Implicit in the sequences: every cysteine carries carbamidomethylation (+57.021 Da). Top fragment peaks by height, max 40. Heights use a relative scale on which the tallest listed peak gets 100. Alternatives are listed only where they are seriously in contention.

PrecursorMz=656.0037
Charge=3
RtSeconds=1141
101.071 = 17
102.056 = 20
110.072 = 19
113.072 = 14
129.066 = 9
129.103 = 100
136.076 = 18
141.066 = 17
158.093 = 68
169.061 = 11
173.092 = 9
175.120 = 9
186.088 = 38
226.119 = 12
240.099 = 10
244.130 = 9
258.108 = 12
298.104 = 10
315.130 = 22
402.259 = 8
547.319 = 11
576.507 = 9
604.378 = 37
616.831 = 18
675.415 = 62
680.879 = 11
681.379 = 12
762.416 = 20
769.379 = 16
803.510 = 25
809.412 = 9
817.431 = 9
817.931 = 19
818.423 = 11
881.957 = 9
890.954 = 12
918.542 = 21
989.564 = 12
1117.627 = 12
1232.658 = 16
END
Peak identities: 604.378 y5; 675.415 y6 +A; 803.510 y7 +K; 402.259 y7++; 918.542 y8 +D; 989.564 y9 +A; 1117.627 y10 +Q; 1232.658 y11 +D; 616.831 y11++; 680.879 y12++ +K; 762.416 y13++ +Y; 890.954 y15++ +EQ; 186.088 b2 +NA; 315.130 b3 +E; 129.103 y1-H2O; 817.431 y14-H2O++; 817.931 y14-NH3++; 881.957 y15-H2O++; 169.061 b2-NH3; 298.104 b3-NH3; 158.093 a2; 240.099 internal EQ-H2O; 244.130 internal KD; 258.108 internal EQ; 101.071 imm. Q; 102.056 imm. E; 136.076 imm. Y; 681.379 y12++ 13C
Call: NAEQYKDQADKASTRLK [very high]
Calculated mass: 1964.9916 Da | Error: -1.2 ppm | Protein: Myosin-9 (MYH9, P35579) | Taxon: Homo sapiens | Neutral mass: 1964.989 Da | Order taken from the database: N1-A2, S13-K17

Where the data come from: organism=Homo sapiens. Sample details: material: peripheral blood mononuclear cells; treatment: inflammatory stimulation; extract: cytoplasmic protein fraction; method: Q Exactive, shotgun LC-MS/MS. Digested with trypsin. Fragmentation: HCD.